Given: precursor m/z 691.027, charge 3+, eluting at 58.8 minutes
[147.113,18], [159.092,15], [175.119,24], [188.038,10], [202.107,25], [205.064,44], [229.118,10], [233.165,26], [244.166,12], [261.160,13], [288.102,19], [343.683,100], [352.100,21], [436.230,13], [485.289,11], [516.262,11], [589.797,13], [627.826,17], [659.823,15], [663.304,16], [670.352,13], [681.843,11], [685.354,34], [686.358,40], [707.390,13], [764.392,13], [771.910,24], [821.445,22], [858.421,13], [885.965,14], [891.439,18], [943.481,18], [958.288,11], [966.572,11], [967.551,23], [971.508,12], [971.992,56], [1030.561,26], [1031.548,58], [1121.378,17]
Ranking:
- KGDEVETVILSVDPERER | 99%
Share of listed intensity explained: 43% | Backbone bonds with an ion: 10 of 17 | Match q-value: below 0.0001 | Order not fixed by the main ion series: T7-V8, L10-D13, P14-E17
Peaks accounted for:
y_1	175.119
y_5	686.358
y_5^2	343.683
y_12^2	707.390
y_13^2	771.910
y_14^2	821.445
y_15^2	885.965
y_16^2	943.481
y_17^2	971.992
b_8	858.421
b_9	971.508
parent-NH3^3	685.354
internal EV	229.118

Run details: Enzyme: trypsin. Precursors were fragmented using HCD; instrument: Q Exactive HF-X.